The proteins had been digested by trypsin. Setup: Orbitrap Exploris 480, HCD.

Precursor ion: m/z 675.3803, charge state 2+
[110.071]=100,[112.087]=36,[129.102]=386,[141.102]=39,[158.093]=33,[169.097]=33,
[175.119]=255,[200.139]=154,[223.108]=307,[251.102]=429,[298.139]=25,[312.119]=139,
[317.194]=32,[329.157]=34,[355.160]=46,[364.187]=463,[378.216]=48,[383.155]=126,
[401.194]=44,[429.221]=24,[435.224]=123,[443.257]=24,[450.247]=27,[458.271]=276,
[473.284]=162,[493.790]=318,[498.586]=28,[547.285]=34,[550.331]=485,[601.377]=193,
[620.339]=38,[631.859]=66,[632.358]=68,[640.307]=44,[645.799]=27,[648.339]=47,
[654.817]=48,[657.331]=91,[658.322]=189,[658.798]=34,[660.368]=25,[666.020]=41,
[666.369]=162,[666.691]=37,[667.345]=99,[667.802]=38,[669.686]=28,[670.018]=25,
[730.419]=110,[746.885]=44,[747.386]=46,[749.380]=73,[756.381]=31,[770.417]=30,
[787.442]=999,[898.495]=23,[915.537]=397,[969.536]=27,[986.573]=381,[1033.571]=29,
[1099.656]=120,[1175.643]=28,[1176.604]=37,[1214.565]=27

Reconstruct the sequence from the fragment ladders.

Given a precursor m/z of 675.3803 and a charge of 2+, the neutral mass equals 1348.746 Da.

Series: y; read from: C-terminus; start: water plus a proton (19.018):
y1 175.119: +156.101 = R
y3 317.194: +142.075 = a gap consistent with A + A
y? 473.284: +156.090 = a gap that fits R, or G + V (order open)
y? 601.377: +128.093 = K
y? 730.419: +129.042 = E
y? 787.442: +57.023 = G
y? 915.537: +128.095 = K
y? 986.573: +71.036 = A
y? 1099.656: +113.083 = L/I
End of the y ladder to MH+: 250.10 = a gap that fits C + F, or S + Y (order open)

b series read N-terminus first; origin at a proton (1.007):
b2 251.102: +250.095 = a gap that fits C + F, or S + Y (order open)
b3 364.187: +113.085 = L/I
b4 435.224: +71.037 = A
b6 620.339: +185.115 = a gap that fits G + K (order open)
b7 749.380: +129.041 = E
b? 1033.571: +284.191 = a gap that fits K + R (order open)
b? 1175.643: +142.072 = a gap consistent with A + A
Going from the last b ion to the whole peptide (MH+ minus water): 156.10 = R

Combined: {250.095}LAKGEK{156.090}{142.072}R. These steps give only the mass of each gap. Any L could be I.

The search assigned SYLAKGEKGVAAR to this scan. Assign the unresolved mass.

Gap 250.095 -> SY (250.095)
Gap 156.090 -> GV (156.090)
Gap 142.072 -> AA (142.074)
Calculated mass 1348.746 Da; observed 1348.746 Da.

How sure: very strong
Assigned peaks:
787.44 y8
550.33 y11²⁺
364.19 b3
251.10 b2
915.54 y9
986.57 y10
493.79 y10²⁺
223.11 a2
458.27 y9²⁺
175.12 y1
601.38 y6
666.37 p-H2O²⁺
473.28 y5
200.14 internal AK
435.22 b4
1099.66 y11
730.42 y7
749.38 b7
632.36 y12²⁺ M+1
631.86 y12²⁺
620.34 b6
112.09 R-NH3 immonium
158.09 y1-NH3
317.19 y3
770.42 y8-NH3
1033.57 b10
1175.64 b12
443.26 internal KGEK